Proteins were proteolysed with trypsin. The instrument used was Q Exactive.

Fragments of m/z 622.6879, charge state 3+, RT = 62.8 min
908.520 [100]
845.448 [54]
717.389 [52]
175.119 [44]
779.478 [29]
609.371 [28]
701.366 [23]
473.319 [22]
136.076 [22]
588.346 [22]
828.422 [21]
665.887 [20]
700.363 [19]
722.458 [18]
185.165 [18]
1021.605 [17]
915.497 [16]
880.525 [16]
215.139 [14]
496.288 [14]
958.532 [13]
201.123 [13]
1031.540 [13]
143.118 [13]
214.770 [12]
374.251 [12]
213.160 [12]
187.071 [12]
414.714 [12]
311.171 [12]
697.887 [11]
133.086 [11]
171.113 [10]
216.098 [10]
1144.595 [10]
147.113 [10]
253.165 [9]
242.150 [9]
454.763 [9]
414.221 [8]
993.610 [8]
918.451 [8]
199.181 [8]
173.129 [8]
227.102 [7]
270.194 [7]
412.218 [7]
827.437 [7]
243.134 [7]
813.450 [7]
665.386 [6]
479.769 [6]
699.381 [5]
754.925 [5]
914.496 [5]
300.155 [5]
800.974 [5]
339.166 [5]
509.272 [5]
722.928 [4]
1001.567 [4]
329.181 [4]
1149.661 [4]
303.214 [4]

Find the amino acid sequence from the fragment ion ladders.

The 3+ precursor at m/z 622.6879 corresponds to a neutral mass of 1865.042 Da.

y ions in order from the C-terminus, measured from water plus a proton (19.018):
y1 175.119: +156.101 = R
y2 303.214: +128.095 = K
y3 374.251: +71.037 = A
y4 473.319: +99.068 = V
y5 588.346: +115.027 = D
y6 717.389: +129.043 = E
y7 845.448: +128.059 = Q
y8 958.532: +113.084 = L/I
y? 1144.595: +186.063 = a gap that could be W, or A + D, or E + G
MH+ minus the last y ion: 721.45 = residues not identified by this step

b fragments, read from the N-terminus, starting with one proton (1.007):
b2 270.194: +269.187 = a gap that could be L/I + R
b4 496.288: +226.094 = a gap that could be E + P
b5 609.371: +113.083 = L/I
b6 722.458: +113.087 = L/I
b7 779.478: +57.020 = G
b8 908.520: +129.042 = E
b9 1021.605: +113.085 = L/I
b10 1149.661: +128.056 = Q

These steps get as far as {269.187}{226.094}LLGELQEDVAKR, leaving the gaps open. Read L as L or I.

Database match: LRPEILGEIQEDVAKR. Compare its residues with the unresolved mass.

Gap 269.187 -> LR (269.185)
Gap 226.094 -> PE (226.095)
The whole peptide comes to 1865.037 Da, against 1865.042 measured.

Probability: 99%
Assignments:
mz,ion
143.118,internal LG-CO
171.113,internal LG
175.119,y1
187.071,internal GE
215.139,internal EI-CO
227.102,internal PE
242.150,internal IQ
243.134,internal EI
253.165,b2-NH3
270.194,b2
300.155,internal LGE
303.214,y2
374.251,y3
414.221,y7-H2O 2+
414.714,y7-NH3 2+
454.763,b8 2+
473.319,y4
479.769,y8 2+
496.288,b4
588.346,y5
609.371,b5
699.381,y6-H2O
700.363,y6-NH3
717.389,y6
722.458,b6
779.478,b7
827.437,y7-H2O
828.422,y7-NH3
845.448,y7
880.525,a8
908.520,b8
958.532,y8
993.610,a9
1021.605,b9
1144.595,y10
1149.661,b10